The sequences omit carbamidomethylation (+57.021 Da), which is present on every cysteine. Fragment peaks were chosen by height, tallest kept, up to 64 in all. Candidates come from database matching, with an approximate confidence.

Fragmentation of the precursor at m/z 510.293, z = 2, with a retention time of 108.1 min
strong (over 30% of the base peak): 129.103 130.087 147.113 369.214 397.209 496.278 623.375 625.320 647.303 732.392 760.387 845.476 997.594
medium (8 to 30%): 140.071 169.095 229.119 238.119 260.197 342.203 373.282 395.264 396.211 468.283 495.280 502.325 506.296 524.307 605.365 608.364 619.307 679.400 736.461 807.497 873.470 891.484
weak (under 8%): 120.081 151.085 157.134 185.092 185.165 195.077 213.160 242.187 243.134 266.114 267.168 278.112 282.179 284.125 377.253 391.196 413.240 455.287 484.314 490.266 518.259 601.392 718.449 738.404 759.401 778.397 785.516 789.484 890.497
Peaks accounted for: [(147.113, "y(1)"), (260.197, "y(2)"), (373.282, "y(3)"), (502.325, "y(4)"), (601.392, "y(5)"), (518.259, "b(5)"), (647.303, "b(6)"), (760.387, "b(7)"), (873.470, "b(8)"), (129.103, "y(1)-H2O"), (130.087, "y(1)-NH3"), (242.187, "y(2)-H2O"), (484.314, "y(4)-H2O"), (490.266, "a(5)"), (732.392, "a(7)"), (845.476, "a(8)"), (342.203, "int. VEL"), (455.287, "int. VELI")]
Best match: GITM[Oxidation]VELIK (prob. 0.90)
Mods: oxidation on M4 | Chemical formula: C45H82N10O14S | Calculated monoisotopic mass: 1018.5733 Da | Explained intensity: 43% | Source protein: Glutamate receptor interacting protein 2 (Grip2, G3XA20) | Organism: Mus musculus

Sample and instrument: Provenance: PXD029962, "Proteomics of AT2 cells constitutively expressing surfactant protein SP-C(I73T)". The sample was obtained from Mus musculus. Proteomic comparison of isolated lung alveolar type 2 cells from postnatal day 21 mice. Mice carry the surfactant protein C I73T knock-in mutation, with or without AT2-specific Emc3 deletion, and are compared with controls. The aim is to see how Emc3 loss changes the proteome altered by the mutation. Conditions of this sample: strain: C57BL/6J; material: isolated lung alveolar type 2 cells; genotype: Sftpc I73T knock-in (I73T/CreERT). enzyme=trypsin. Fragment spectra were generated by HCD and measured on Q Exactive HF.